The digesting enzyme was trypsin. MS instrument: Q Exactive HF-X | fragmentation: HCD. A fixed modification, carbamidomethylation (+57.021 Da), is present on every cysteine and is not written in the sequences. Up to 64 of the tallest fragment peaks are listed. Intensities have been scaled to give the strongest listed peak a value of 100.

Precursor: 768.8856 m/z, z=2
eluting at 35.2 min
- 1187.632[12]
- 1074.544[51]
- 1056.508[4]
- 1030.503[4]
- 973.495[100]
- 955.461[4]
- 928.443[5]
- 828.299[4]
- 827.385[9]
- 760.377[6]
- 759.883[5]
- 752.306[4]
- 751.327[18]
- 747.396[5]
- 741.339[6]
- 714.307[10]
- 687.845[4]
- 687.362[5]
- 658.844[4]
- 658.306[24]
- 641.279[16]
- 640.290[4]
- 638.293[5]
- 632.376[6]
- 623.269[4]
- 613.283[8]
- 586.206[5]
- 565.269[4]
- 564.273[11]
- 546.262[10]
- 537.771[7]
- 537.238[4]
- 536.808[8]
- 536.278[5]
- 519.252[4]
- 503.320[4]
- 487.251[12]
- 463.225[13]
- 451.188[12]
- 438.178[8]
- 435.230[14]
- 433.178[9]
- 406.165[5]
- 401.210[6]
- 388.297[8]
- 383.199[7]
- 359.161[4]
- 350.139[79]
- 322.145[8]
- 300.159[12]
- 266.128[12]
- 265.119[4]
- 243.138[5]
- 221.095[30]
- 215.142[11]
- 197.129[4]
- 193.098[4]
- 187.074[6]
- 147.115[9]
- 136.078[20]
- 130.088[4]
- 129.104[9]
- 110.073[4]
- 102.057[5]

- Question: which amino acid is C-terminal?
  Residue: lysine (K).

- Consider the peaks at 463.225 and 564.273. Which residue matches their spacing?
  The match is threonine (T): gap 101.048, residue mass 101.048.

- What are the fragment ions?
  102.057 (imm. E), 129.104 (y1-H2O), 130.088 (y1-NH3), 136.078 (imm. Y), 147.115 (y1), 187.074 (int(GE)), 193.098 (a2), 197.129 (int(IT-H2O)), 215.142 (int(IT)), 221.095 (b2), 243.138 (int(EI)), 300.159 (int(GEI)), 322.145 (a3), 350.139 (b3), 388.297 (y3), 401.210 (int(GEIT)), 435.230 (a4), 463.225 (b4), 487.251 (y8 2+), 503.320 (y4), 536.278 (a5), 537.771 (y9 2+), 546.262 (b5-H2O), 564.273 (b5), 586.206 (int(PEDED)), 658.844 (y11 2+), 714.307 (int(PEDEDK)), 747.396 (y6), 759.883 (precursor-H2O 2+), 760.377 (precursor-NH3 2+), 973.495 (y8), 1074.544 (y9), 1187.632 (y10)

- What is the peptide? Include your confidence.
  YGEITPEDEDKIK (prob. 0.99)

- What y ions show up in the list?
  y1, y3, y4, y6, y8, y9, y10 and y11.